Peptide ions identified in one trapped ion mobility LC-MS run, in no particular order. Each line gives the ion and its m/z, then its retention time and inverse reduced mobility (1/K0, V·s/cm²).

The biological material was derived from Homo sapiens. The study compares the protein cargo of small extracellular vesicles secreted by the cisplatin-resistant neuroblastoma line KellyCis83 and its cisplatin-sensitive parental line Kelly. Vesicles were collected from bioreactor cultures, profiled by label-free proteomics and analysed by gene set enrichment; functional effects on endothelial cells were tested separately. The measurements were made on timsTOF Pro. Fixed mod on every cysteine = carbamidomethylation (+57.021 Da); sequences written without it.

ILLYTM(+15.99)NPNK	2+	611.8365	23.5	0.920
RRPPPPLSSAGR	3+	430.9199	9.3	0.761
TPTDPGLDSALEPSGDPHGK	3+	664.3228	23.5	0.925
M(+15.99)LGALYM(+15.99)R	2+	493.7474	19.7	0.833
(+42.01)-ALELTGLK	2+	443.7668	34.0	0.789
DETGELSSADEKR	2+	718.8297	11.5	0.951
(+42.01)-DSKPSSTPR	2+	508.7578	8.9	0.850
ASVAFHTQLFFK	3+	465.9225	34.5	0.796
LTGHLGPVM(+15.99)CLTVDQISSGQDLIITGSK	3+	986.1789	42.8	1.040
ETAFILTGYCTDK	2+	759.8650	35.2	0.993
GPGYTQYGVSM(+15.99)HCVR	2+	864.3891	15.9	1.100
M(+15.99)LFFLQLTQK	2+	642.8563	46.5	0.924
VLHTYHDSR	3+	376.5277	8.7	0.725
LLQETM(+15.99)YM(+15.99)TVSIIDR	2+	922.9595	35.3	1.125
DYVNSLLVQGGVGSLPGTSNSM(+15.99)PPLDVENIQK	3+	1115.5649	49.3	1.058
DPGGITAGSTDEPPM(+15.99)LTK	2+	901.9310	26.5	1.071